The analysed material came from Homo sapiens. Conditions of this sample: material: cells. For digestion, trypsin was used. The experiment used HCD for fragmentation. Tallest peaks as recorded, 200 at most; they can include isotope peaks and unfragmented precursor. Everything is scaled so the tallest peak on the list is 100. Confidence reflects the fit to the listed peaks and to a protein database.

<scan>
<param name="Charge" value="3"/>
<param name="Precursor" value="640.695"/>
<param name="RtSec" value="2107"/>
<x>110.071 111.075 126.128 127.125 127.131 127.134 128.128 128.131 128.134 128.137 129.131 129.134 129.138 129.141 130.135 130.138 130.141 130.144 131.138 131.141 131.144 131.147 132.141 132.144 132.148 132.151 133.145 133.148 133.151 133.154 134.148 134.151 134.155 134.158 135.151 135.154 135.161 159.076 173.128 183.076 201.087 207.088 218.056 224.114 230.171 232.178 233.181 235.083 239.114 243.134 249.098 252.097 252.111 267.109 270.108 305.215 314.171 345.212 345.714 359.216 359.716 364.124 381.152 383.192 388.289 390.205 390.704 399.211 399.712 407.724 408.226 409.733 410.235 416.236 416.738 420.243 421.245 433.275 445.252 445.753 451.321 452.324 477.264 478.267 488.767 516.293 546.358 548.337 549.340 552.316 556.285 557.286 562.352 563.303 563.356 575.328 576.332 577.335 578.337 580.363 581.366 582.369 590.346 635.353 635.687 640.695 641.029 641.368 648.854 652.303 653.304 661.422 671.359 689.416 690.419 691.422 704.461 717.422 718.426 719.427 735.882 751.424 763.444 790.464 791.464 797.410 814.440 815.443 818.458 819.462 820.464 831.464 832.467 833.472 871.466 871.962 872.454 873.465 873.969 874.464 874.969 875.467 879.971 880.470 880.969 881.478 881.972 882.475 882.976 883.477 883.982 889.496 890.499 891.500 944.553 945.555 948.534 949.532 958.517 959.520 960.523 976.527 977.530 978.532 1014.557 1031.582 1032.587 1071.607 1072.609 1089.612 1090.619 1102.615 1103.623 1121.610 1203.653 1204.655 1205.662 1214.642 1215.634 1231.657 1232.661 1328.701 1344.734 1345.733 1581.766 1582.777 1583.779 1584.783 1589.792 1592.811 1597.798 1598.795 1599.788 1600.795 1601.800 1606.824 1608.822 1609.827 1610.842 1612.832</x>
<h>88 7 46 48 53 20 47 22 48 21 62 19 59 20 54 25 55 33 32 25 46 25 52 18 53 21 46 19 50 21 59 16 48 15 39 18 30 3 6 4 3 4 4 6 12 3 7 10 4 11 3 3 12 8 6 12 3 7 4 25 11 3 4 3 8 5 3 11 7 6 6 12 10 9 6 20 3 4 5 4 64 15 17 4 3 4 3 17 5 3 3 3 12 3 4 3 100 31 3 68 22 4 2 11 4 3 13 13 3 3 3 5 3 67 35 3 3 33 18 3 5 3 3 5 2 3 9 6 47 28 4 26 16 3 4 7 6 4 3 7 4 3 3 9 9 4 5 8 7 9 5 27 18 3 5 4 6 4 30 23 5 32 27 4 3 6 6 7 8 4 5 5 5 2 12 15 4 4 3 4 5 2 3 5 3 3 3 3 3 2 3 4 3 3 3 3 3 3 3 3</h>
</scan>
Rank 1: (+304.21)-DGVIEASINHEK(+304.21) - near certain
Modified residues: a TMTpro tag on the N-terminus and a TMTpro tag on K12
Theoretical neutral mass: 1919.0609 Da
Matched intensity: 87%
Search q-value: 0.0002
Organism: Homo sapiens
Precursor neutral mass: 1919.063 Da
Order not fixed by the main ion series: none
Peak identities: 576.33 [b3] | 110.07 [imm(H)] | 580.36 [y2] | 689.42 [b4] | 451.32 [y1] | 129.13 [reporter ion] | 129.14 [reporter ion] | 134.15 [reporter ion] | 130.14 [reporter ion] | 130.14 [reporter ion] | 127.13 [reporter ion] | 132.15 [reporter ion] | 132.14 [reporter ion] | 133.15 [reporter ion] | 127.13 [reporter ion] | 128.13 [reporter ion] | 134.16 [reporter ion] | 818.46 [b5] | 128.13 [reporter ion] | 126.13 [reporter ion] | 131.14 [reporter ion] | 133.15 [reporter ion] | 135.15 [reporter ion] | 690.42 [b4+i] | 717.42 [y3] | 130.14 [reporter ion] | 976.53 [b7] | 131.14 [reporter ion] | 577.34 [b3+i] | 958.52 [b7-H2O] | 135.16 [reporter ion] | 819.46 [b5+i] | 977.53 [b7+i] | 889.50 [b6] | 831.46 [y4] | 130.14 [reporter ion] | 131.15 [reporter ion] | 359.22 [y3²⁺] | 131.14 [reporter ion] | 959.52 [b7-H2O+i] | 581.37 [y2+i] | 128.13 [reporter ion] | 133.15 [reporter ion] | 132.15 [reporter ion] | 128.14 [reporter ion] | 129.14 [reporter ion] | 420.24 [b1] | 127.13 [reporter ion] | 129.13 [reporter ion] | 133.15 [reporter ion] | 890.50 [b6+i] | 135.15 [reporter ion] | 718.43 [y3+i] | 132.14 [reporter ion] | 477.26 [b2] | 548.34 [a3] | 134.15 [reporter ion] | 832.47 [y4+i] | 134.16 [reporter ion] | 1204.66 [b9+i] | 452.32 [y1+i] | 305.22 [cleaved tag] | 252.11 [int(NH)] | 562.35 [y2-H2O] | 1203.65 [b9] | 359.72 [y3²⁺+i] | 243.13 [int(IE)] | 416.24 [y4²⁺] | 814.44 [y4-NH3] | 267.11 [int(HE)] | 1072.61 [b8-H2O+i] | 1071.61 [b8-H2O] | 111.08 [imm(H)+i] | 1032.59 [y6+i] | 407.72 [y4-NH3²⁺] | 815.44 [y4-NH3+i] | 1031.58 [y6] | 224.11 [int(NH-CO)] | 948.53 [a7] | 416.74 [y4²⁺+i] | 408.23 [y4-NH3²⁺+i] | 944.55 [y5] | 1232.66 [y8+i] | 1103.62 [y7+i] | 960.52 [b7-H2O+2i] | 790.46 [a5] | 661.42 [a4] | 1102.62 [y7] | 549.34 [a3+i] | 1345.73 [y9+i] | 1090.62 [b8+i] | 978.53 [b7+2i] | 478.27 [b2+i] | 183.08 [int(EA-H2O)] | 820.46 [b5+2i] | 1231.66 [y8] | 381.15 [int(NHE)] | 563.36 [y2-H2O+i] | 949.53 [a7+i] | 945.56 [y5+i] | 1089.61 [b8] | 1205.66 [b9+2i] | 516.29 [y6²⁺] | 1214.64 [y8-NH3] | 582.37 [y2+2i] | 239.11 [int(HE-CO)] | 891.50 [b6+2i] | 833.47 [y4+2i] | 1344.73 [y9] | 691.42 [b4+2i] | 1014.56 [y6-NH3] | 249.10 [int(HE-H2O)] | 578.34 [b3+2i] | 314.17 [int(IEA)] | 640.70 [precursor³⁺] | 201.09 [int(EA)] | 719.43 [y3+2i] | 159.08 [int(AS)] | 421.25 [b1+i] | 791.46 [a5+i]